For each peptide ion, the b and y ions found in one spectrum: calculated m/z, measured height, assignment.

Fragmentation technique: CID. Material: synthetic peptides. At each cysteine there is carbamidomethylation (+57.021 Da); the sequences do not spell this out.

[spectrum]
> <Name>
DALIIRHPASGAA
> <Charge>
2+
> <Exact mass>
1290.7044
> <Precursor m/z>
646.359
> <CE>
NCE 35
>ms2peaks
187.071 [3] [b2]
218.114 [3] [y3]
300.155 [25] [b3]
305.146 [3] [y4]
341.716 [3] [b6(2+)]
376.183 [5] [y5]
383.701 [8] [y8(2+)]
410.245 [16] [b7(2+)]
413.239 [11] [b4]
440.243 [8] [y9(2+)]
458.772 [12] [b8(2+)]
473.235 [38] [y6]
494.290 [21] [b9(2+)]
496.785 [19] [y10(2+)]
526.324 [7] [b5]
537.806 [26] [b10(2+)]
553.327 [12] [y11(2+)]
566.317 [32] [b11(2+)]
588.846 [36] [y12(2+)]
601.836 [100] [b12(2+)]
610.294 [44] [y7]
682.425 [22] [b6]
766.395 [23] [y8]
819.484 [64] [b7]
879.480 [49] [y9]
916.536 [5] [b8]
987.573 [8] [b9]
992.564 [14] [y10]
1074.605 [3] [b10]
1105.648 [4] [y11]

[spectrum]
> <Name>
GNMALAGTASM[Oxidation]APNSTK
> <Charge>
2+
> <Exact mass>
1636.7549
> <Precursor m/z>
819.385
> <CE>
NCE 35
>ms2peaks
248.160 [1] [y2]
303.112 [2] [b3]
335.193 [3] [y3]
374.149 [5] [b4]
449.235 [2] [y4]
487.233 [12] [b5]
540.753 [4] [y11(2+)]
546.288 [81] [y5]
558.270 [23] [b6]
576.272 [1] [y12(2+)]
615.292 [6] [b7]
617.325 [81] [y6]
632.814 [5] [y13(2+)]
668.332 [4] [y14(2+)]
716.340 [10] [b8]
733.853 [8] [y15(2+)]
764.361 [27] [y7]
787.377 [42] [b9]
851.393 [85] [y8]
874.409 [8] [b10]
922.430 [47] [y9]
1021.444 [36] [b11]
1023.478 [26] [y10]
1080.499 [100] [y11]
1092.481 [55] [b12]
1151.536 [61] [y12]
1189.534 [2] [b13]
1264.620 [16] [y13]
1303.577 [6] [b14]
1335.657 [3] [y14]
1390.609 [7] [b15]
1491.657 [11] [b16]

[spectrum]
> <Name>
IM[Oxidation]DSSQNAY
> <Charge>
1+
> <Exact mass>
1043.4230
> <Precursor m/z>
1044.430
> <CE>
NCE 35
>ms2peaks
376.154 [3] [b3]
463.186 [5] [b4]
495.220 [4] [y4]
550.218 [3] [b5]
582.252 [5] [y5]
669.284 [4] [y6]
678.276 [19] [b6]
784.311 [7] [y7]
792.319 [32] [b7]
863.356 [100] [b8]
931.346 [2] [y8]

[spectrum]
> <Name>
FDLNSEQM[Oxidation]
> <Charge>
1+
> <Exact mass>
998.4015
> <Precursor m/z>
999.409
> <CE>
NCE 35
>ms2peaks
294.112 [14] [y2]
376.187 [1] [b3]
423.154 [7] [y3]
490.230 [10] [b4]
510.186 [33] [y4]
577.262 [9] [b5]
624.229 [25] [y5]
706.304 [34] [b6]
737.313 [44] [y6]
834.363 [100] [b7]
852.340 [3] [y7]

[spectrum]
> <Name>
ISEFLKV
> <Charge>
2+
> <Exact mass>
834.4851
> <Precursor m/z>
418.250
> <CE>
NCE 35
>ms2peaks
201.123 [40] [b2]
246.181 [15] [y2]
318.192 [2] [y5(2+)]
330.166 [4] [b3]
359.265 [24] [y3]
361.708 [3] [y6(2+)]
477.234 [11] [b4]
506.334 [31] [y4]
590.318 [24] [b5]
635.376 [100] [y5]
718.413 [30] [b6]
722.408 [67] [y6]

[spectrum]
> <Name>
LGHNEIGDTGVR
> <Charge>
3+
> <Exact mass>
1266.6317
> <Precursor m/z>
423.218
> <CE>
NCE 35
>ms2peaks
175.119 [3] [y1]
216.632 [8] [y4(2+)]
274.187 [10] [y2]
276.132 [6] [b5(2+)]
308.172 [3] [b3]
331.209 [35] [y3]
332.674 [45] [b6(2+)]
359.198 [6] [y7(2+)]
361.185 [13] [b7(2+)]
432.257 [31] [y4]
469.222 [23] [b9(2+)]
497.733 [3] [b10(2+)]
547.283 [21] [y5]
551.257 [27] [b5]
577.781 [5] [y11(2+)]
604.305 [100] [y6]
664.341 [18] [b6]
721.363 [5] [b7]
836.390 [3] [b8]

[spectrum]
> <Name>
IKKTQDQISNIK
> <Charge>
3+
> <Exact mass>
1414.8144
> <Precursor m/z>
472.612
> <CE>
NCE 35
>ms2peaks
147.113 [8] [y1]
185.644 [3] [b3(2+)]
236.168 [1] [b4(2+)]
242.186 [13] [b2]
260.197 [7] [y2]
287.682 [2] [y5(2+)]
300.197 [5] [b5(2+)]
351.711 [5] [y6(2+)]
357.711 [47] [b6(2+)]
370.281 [3] [b3]
374.240 [9] [y3]
409.224 [11] [y7(2+)]
421.740 [13] [b7(2+)]
461.272 [97] [y4]
478.282 [4] [b8(2+)]
521.798 [7] [b9(2+)]
523.777 [11] [y9(2+)]
574.356 [47] [y5]
578.820 [23] [b10(2+)]
587.825 [100] [y10(2+)]
599.388 [9] [b5]
635.362 [41] [b11(2+)]
651.872 [84] [y11(2+)]
702.414 [21] [y6]
714.414 [8] [b6]
817.441 [9] [y7]
842.473 [3] [b7]
945.500 [1] [y8]
1046.548 [3] [y9]

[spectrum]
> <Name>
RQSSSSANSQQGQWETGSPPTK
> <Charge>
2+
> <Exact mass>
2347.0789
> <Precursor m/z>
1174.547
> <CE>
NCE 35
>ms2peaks
345.213 [3] [y3]
442.266 [55] [y4]
459.231 [2] [b4]
529.298 [5] [y5]
546.263 [2] [b5]
586.320 [7] [y6]
633.295 [3] [b6]
687.367 [25] [y7]
704.332 [6] [b7]
816.410 [10] [y8]
818.375 [13] [b8]
822.884 [1] [y15(2+)]
905.407 [8] [b9]
945.435 [3] [y18(2+)]
953.917 [2] [b18(2+)]
1002.489 [22] [y9]
1033.466 [19] [b10]
1050.970 [1] [b20(2+)]
1101.494 [7] [b21(2+)]
1130.548 [6] [y10]
1161.524 [18] [b11]
1187.569 [12] [y11]
1218.546 [8] [b12]
1315.628 [9] [y12]
1346.604 [26] [b13]
1443.686 [4] [y13]
1530.718 [8] [y14]
1532.684 [21] [b14]
1644.761 [11] [y15]
1661.726 [40] [b15]
1715.798 [4] [y16]
1762.774 [14] [b16]
1802.830 [6] [y17]
1819.795 [12] [b17]
1889.862 [40] [y18]
1906.827 [100] [b18]
1976.894 [2] [y19]

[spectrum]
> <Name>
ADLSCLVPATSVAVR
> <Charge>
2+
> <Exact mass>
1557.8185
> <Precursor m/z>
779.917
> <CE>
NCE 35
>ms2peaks
345.224 [1] [y3]
531.325 [3] [y5]
547.218 [2] [b5]
630.342 [2] [y12(2+)]
632.373 [3] [y6]
660.302 [9] [b6]
686.884 [1] [y13(2+)]
759.371 [52] [b7]
800.462 [100] [y8]
899.531 [20] [y9]
1012.615 [6] [y10]
1028.508 [2] [b10]
1172.646 [3] [y11]
1214.609 [1] [b12]
1384.714 [2] [b14]

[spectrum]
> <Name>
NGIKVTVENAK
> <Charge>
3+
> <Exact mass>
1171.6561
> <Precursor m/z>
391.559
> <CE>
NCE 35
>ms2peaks
147.113 [3] [y1]
172.072 [4] [b2]
218.150 [1] [y2]
231.121 [3] [y4(2+)]
280.656 [10] [y5(2+)]
285.156 [9] [b3]
307.187 [7] [b6(2+)]
331.179 [10] [y6(2+)]
332.193 [7] [y3]
356.721 [5] [b7(2+)]
380.714 [100] [y7(2+)]
413.251 [3] [b4]
421.243 [1] [b8(2+)]
444.761 [21] [y8(2+)]
461.235 [39] [y4]
478.264 [6] [b9(2+)]
501.303 [19] [y9(2+)]
512.319 [4] [b5]
513.783 [8] [b10(2+)]
529.814 [44] [y10(2+)]
560.304 [16] [y5]
613.367 [5] [b6]
661.352 [4] [y6]
760.420 [1] [y7]

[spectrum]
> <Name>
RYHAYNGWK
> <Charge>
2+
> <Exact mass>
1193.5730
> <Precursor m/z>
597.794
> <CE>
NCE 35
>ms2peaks
320.172 [11] [b2]
333.192 [16] [y2]
334.164 [4] [y5(2+)]
346.169 [3] [b5(2+)]
369.682 [2] [y6(2+)]
390.214 [20] [y3]
403.191 [17] [b6(2+)]
431.701 [77] [b7(2+)]
438.212 [5] [y7(2+)]
457.231 [33] [b3]
504.257 [29] [y4]
519.743 [9] [y8(2+)]
524.741 [53] [b8(2+)]
528.268 [43] [b4]
667.320 [21] [y5]
691.331 [45] [b5]
738.357 [30] [y6]
805.374 [50] [b6]
862.395 [94] [b7]
875.416 [12] [y7]
1038.479 [15] [y8]
1048.475 [100] [b8]

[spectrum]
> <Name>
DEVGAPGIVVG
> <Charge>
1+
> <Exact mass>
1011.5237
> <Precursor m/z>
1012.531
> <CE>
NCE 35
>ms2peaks
472.204 [2] [b5]
541.334 [69] [y6]
612.372 [4] [y7]
626.278 [2] [b7]
669.393 [10] [y8]
739.362 [47] [b8]
768.461 [6] [y9]
838.430 [68] [b9]
897.504 [3] [y10]
937.499 [100] [b10]

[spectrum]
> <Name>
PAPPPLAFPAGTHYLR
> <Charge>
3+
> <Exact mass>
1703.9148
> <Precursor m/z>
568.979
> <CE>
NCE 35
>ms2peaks
457.746 [17] [y8(2+)]
644.377 [6] [b7]
671.867 [6] [y12(2+)]
720.393 [17] [y13(2+)]
768.920 [100] [y14(2+)]
791.445 [6] [b8]
804.438 [11] [y15(2+)]

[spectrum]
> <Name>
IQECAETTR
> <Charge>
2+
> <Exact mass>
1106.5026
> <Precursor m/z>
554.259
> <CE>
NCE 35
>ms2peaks
242.150 [26] [b2]
276.167 [3] [y2]
371.193 [8] [b3]
377.214 [10] [y3]
497.717 [14] [y8(2+)]
506.257 [9] [y4]
531.223 [3] [b4]
577.294 [10] [y5]
602.260 [3] [b5]
731.303 [4] [b6]
737.325 [23] [y6]
866.367 [100] [y7]
994.426 [2] [y8]